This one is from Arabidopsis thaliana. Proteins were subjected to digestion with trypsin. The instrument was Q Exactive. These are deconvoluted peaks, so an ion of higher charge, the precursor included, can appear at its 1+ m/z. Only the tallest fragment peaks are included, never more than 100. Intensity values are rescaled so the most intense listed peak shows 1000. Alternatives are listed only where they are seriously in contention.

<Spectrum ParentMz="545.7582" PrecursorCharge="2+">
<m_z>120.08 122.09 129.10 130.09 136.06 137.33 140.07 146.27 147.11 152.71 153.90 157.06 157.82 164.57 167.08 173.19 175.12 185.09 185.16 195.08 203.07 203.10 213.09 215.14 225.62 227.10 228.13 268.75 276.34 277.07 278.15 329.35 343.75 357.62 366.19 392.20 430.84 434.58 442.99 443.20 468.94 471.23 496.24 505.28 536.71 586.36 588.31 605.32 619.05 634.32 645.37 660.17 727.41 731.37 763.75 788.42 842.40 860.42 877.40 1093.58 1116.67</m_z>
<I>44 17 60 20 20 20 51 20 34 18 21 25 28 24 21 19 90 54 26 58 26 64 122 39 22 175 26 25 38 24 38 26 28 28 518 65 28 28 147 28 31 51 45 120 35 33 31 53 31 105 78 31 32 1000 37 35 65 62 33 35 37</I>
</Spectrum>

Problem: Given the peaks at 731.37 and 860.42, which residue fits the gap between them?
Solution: The residue matching the gap of 129.05 is glutamate (E), residue mass 129.04.

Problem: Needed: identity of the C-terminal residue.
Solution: The residue is lysine (K).

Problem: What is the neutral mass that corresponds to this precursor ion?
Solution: A neutral mass of 1089.502 Da follows from (m/z − 1.00728) × 2.

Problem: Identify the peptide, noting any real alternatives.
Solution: ETEPELNMK, 0.99

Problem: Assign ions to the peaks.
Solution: 129.10 is y1-H2O | 130.09 is y1-NH3 | 147.11 is y1 | 203.10 is a2 | 213.09 is b2-H2O | 227.10 is int. EP | 228.13 is int. LN | 278.15 is y2 | 366.19 is y6(2+) | 392.20 is y3 | 505.28 is y4 | 634.32 is y5 | 731.37 is y6 | 842.40 is y7-H2O | 860.42 is y7

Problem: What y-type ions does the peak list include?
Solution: y1, y2, y3, y4, y5, y6 and y7.